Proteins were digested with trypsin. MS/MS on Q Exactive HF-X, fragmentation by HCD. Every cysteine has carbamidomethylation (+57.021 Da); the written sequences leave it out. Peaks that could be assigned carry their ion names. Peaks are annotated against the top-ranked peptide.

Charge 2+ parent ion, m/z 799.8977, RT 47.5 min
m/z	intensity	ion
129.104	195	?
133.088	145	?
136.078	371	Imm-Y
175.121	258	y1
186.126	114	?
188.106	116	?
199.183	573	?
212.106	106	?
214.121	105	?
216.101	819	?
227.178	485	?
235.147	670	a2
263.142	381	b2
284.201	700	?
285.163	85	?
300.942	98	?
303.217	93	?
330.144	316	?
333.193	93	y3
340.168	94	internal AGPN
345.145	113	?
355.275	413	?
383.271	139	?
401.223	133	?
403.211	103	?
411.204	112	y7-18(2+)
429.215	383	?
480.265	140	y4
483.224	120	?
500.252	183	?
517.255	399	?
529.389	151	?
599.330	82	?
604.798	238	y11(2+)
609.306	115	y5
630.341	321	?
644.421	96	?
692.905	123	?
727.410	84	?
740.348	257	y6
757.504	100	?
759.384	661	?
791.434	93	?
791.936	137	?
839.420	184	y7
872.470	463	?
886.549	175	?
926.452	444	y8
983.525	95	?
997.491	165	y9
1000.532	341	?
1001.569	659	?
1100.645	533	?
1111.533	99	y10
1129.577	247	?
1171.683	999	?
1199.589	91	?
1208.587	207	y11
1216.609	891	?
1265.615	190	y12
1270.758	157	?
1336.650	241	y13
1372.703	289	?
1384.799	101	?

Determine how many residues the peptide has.
The peptide is 15 residues long.

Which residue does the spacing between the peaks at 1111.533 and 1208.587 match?
Taking the difference yields 97.054, in agreement with proline (P), residue mass 97.053.

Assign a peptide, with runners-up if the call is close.
YVAGPNASVMEFGTR (prob. 99%)
Further peaks fit a co-eluting peptide: LLGVSEQIEINNNR [z=2] - 227.178 b2; 284.201 b3; 383.271 b4; 403.211 y3; 517.255 y4; 630.341 y5; 727.410 b7; 759.384 y6; 872.470 y7; 1000.532 y8; 1129.577 y9; 1216.609 y10; 1372.703 y12